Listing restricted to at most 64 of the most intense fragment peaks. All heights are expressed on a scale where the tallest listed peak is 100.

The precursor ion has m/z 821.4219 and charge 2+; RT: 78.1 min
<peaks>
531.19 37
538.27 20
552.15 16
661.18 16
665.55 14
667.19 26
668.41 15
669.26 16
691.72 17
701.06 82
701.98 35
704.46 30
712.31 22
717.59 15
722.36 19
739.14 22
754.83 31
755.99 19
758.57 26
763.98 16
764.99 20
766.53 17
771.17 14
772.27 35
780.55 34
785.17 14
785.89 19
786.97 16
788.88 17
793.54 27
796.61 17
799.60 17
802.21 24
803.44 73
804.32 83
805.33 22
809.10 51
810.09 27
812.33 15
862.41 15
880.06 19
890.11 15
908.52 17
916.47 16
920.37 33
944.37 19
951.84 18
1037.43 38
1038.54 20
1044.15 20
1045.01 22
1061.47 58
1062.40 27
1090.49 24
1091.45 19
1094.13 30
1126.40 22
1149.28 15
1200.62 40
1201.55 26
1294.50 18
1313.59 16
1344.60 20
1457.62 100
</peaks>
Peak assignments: 1200.62 = y9 | 1037.43 = y8 | 780.55 = y6 | 667.19 = y5 | 1038.54 = y8 M+1 | 764.99 = y12++ | 538.27 = y4 | 908.52 = y7 | 1313.59 = y10 | 812.33 = parent-H2O++ | 862.41 = b7
ID: LSQLYEQIEDYLK, probable
Modifications: none
Theoretical neutral mass: 1640.8298 Da
Precursor error: -0.3 ppm
Intensity explained: 15%
Backbone bonds with an ion: 8 of 12
Order not shown by the fragments: S2-Q3, D10-K13

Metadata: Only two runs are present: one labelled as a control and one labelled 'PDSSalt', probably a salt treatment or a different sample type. Digestion: trypsin. Acquired with CID fragmentation. Low-resolution MS/MS; allow 0.5 m/z on fragment masses.